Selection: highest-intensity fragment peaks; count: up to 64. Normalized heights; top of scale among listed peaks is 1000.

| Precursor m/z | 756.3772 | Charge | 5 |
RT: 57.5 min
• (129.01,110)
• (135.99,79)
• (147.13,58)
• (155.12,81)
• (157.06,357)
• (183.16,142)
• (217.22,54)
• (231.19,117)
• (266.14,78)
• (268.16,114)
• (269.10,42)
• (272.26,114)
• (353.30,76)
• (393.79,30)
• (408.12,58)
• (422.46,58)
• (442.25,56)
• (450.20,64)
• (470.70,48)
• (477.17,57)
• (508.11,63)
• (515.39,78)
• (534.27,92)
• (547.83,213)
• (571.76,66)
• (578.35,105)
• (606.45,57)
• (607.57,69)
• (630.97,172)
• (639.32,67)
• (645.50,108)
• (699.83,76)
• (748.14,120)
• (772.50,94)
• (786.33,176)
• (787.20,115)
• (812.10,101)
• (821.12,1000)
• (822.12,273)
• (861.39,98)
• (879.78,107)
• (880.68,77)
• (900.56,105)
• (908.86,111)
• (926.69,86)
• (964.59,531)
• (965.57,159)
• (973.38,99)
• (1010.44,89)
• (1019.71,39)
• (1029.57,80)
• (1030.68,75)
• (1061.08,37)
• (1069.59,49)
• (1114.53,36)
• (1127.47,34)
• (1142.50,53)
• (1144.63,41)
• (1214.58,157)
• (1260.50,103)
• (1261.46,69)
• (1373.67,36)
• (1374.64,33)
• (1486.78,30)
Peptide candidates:
#1 KHPFYTSPALFMANHGQPIPGLISYSHHATGSADK, almost certain
Chemical formula: C172H253N47O48S; Precursor error: -0.7 ppm; Backbone bonds with an ion: 17 of 34; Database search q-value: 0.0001; Source protein: Gephyrin (Gphn, A0JNY3); Location: 244-278; Protein's organism: Mus musculus; Order not fixed by the main ion series: K1-H2, P3-S7, P8-A9, M12-G16, P18-I19, S24-Y25, S26-H27, H28-A29, G31-D34
Peak identities: 147.13 y1, 477.17 y5, 578.35 y6, 786.33 y8, 393.79 y8²⁺, 1010.44 y10, 1260.50 y12, 630.97 y12²⁺, 1373.67 y13, 1486.78 y14, 772.50 y15²⁺, 821.12 y16²⁺, 879.78 y25³⁺, 973.38 y28³⁺, 266.14 b2, 861.39 b7, 1029.57 b9, 515.39 b9²⁺, 1142.50 b10, 571.76 b10²⁺, 645.50 b11²⁺, 900.56 b16²⁺, 964.59 b17²⁺, 1069.59 b19²⁺, 129.01 y1-H2O, 135.99 Imm-Y, 787.20 y8 M+1, 1261.46 y12 M+1, 1374.64 y13 M+1

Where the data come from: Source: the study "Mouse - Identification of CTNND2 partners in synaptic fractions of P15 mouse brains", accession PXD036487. Species of origin: Mus musculus. Proteins were digested with trypsin. MS/MS on Orbitrap Fusion, fragmentation by HCD. Fragment m/z values are accurate only to about 0.5.